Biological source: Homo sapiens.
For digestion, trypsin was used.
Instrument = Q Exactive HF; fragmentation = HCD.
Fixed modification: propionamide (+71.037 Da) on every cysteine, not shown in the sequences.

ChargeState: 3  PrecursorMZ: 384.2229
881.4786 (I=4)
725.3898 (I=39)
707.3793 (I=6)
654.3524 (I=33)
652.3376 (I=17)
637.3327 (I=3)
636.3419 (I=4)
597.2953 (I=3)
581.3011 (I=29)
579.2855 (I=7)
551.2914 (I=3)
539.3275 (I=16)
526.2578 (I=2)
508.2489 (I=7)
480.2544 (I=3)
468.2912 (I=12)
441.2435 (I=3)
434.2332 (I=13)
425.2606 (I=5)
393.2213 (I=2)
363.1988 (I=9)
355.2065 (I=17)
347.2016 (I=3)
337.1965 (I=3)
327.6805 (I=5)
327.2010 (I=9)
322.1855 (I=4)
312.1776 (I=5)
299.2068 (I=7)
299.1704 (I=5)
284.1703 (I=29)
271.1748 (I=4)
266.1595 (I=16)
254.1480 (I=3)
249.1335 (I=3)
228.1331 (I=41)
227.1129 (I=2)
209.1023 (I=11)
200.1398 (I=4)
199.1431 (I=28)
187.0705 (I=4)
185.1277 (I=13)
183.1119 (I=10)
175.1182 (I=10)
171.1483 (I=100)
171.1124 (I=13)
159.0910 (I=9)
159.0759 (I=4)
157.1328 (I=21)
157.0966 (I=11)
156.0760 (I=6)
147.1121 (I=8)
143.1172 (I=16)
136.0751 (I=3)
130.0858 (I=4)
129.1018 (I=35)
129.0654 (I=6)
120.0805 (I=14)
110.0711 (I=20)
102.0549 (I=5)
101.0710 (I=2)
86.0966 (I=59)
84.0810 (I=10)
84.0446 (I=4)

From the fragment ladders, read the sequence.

The neutral mass is 1149.647 Da for the 3+ precursor at m/z 384.2229.

Here is the y series, read from the C-terminus and starting from water plus a proton (19.018):
y1 147.1121: +128.0943 = K
y2 284.1703: +137.0582 = H
y3 355.2065: +71.0362 = A
y4 468.2912: +113.0847 = L/I
y5 539.3275: +71.0363 = A
y6 654.3524: +115.0249 = perhaps D
y7 725.3898: +71.0374 = A
y ion 881.4786: +156.0888 = possibly R, or G + V (order not shown)
From the last y ion to the intact peptide (MH+): 269.18 = possibly L/I + R (order not shown)

b series from the N-terminal end, starting value H+ (1.007):
b2 199.1431: +198.1358 = perhaps V + V
b ion 327.2010: +128.0579 = possibly Q, or A + G (order not shown)

Between the cleavages of b 199.1431 and y 881.4786, by the precursor mass: 71.04 = A
Between the cleavages of b 327.2010 and y 881.4786, by the precursor mass: 57.02 = G
Between the cleavages of b 327.2010 and y 725.3898, by the precursor mass: 99.07 = V

What the steps support is <gap 198.1358>AGVA<gap 115.0249>ALAHK; they leave the rest open. L stands for leucine or isoleucine, which have the same mass.

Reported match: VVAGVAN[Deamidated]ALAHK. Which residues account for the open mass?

198.1358 Da is VV, whose residues add up to 198.137.
115.0249 Da is N[Deamidated], whose residues add up to 115.027.
Total: 1149.651 Da calculated, 1149.647 Da from the precursor.

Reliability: firm
Interpreted peaks: 147.1121 y1; 284.1703 y2; 355.2065 y3; 468.2912 y4; 539.3275 y5; 654.3524 y6; 327.6805 y6^2; 725.3898 y7; 363.1988 y7^2; 881.4786 y9; 441.2435 y9^2; 199.1431 b2; 327.2010 b4; 129.1018 y1-H2O; 130.0858 y1-NH3; 266.1595 y2-H2O; 337.1965 y3-H2O; 637.3327 y6-NH3; 171.1483 a2; 299.2068 a4; 101.0710 internal-AG-CO; 129.0654 internal-AG; 143.1172 internal-VA-CO; 157.0966 internal-GV; 157.1328 internal-AL-CO; 159.0759 internal-AN[Deamidated]-CO; 171.1124 internal-VA; 185.1277 internal-AL; 187.0705 internal-AN[Deamidated]; 209.1023 internal-AH; 228.1331 internal-VAG; 299.1704 internal-AGVA; 322.1855 internal-LAH; 393.2213 internal-ALAH; 84.0810 immonium K-NH3; 86.0966 immonium L/I; 110.0711 immonium H